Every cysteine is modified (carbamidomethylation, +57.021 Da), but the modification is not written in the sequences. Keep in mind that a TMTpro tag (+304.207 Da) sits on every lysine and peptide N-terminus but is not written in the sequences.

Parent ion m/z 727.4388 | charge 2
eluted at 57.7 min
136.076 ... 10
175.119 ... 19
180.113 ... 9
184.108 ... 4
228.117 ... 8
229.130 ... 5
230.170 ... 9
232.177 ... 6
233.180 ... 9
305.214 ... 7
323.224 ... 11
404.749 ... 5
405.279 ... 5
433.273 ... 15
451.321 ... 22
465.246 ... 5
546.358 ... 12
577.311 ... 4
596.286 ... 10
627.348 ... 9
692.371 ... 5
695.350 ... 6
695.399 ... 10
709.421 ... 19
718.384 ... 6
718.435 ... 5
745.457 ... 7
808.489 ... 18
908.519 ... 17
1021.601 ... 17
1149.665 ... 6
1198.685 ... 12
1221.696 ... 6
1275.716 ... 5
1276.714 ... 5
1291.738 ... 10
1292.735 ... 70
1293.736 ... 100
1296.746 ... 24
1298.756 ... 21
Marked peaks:
ion	m/z
y1 +R	175.12
y7	745.46
y8 +Y	908.52
y9 +I	1021.60
b1 +Q	433.27
b2 +I	546.36
b3 +Y	709.42
b4 +V	808.49
y2-17	229.13
a1	405.28
p-18^2	718.44
imm Y	136.08
intact tag	305.21
Peptide candidates: {"QIYVISTVAR": "99%"}
Elemental formula: C60[13C]7H113N15[15N]2O18 | Matched intensity: 28% | Bond coverage: 5 of 9 | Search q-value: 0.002 | Order taken from the database: I5-A9

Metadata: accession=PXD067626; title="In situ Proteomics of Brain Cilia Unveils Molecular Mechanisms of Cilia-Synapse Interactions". Origin (species): Mus musculus. Conditions of this sample: extract: streptavidin-enriched biotinylated proteins; fraction: fraction 9. The peptides result from digestion with trypsin. Fragmentation mode: HCD.